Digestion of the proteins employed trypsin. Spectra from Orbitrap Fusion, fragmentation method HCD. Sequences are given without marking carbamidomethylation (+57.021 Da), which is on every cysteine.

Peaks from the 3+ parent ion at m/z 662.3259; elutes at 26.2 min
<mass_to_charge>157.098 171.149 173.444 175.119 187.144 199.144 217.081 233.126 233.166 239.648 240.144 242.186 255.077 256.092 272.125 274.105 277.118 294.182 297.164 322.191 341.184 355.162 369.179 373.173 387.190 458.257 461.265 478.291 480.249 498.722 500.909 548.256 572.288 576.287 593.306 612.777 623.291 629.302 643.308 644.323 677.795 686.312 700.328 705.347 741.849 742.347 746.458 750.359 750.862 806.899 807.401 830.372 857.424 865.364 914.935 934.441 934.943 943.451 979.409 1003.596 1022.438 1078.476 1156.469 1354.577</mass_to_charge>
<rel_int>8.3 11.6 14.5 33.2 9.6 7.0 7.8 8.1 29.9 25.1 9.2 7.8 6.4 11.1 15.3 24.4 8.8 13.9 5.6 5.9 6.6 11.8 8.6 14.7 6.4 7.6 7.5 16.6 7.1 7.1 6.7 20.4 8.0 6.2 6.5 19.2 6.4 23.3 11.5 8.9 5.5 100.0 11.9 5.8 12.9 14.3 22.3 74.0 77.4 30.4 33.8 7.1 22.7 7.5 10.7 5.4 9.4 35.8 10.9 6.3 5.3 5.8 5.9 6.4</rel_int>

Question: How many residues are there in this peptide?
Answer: Its length is 16 residues.

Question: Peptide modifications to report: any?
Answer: No modification to report.

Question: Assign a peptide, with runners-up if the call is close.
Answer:
1. VGDTLKFEVNCEDFRR, confident

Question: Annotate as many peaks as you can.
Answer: {"157.098": "b2", "175.119": "y1", "217.081": "int. DT", "239.648": "y3++", "242.186": "int. LK", "256.092": "int. GDT-H2O", "272.125": "b3", "274.105": "int. GDT", "277.118": "int. FE", "297.164": "y4++", "355.162": "b4-H2O", "373.173": "b4", "387.190": "int. GDTL", "461.265": "y3-NH3", "478.291": "y3", "498.722": "y7++", "548.256": "y8++", "576.287": "y4-NH3", "612.777": "y9++", "629.302": "y15+++", "677.795": "y10-NH3++", "686.312": "y10++", "741.849": "y11-NH3++", "742.347": "y11-NH3++ 13C", "750.359": "y11++", "750.862": "y11++ 13C", "806.899": "y12++", "807.401": "y12++ 13C", "857.424": "y13++", "865.364": "y6-NH3", "914.935": "y14++", "934.441": "y15-H2O++", "934.943": "y15-NH3++", "943.451": "y15++", "979.409": "y7-NH3", "1078.476": "y8-NH3"}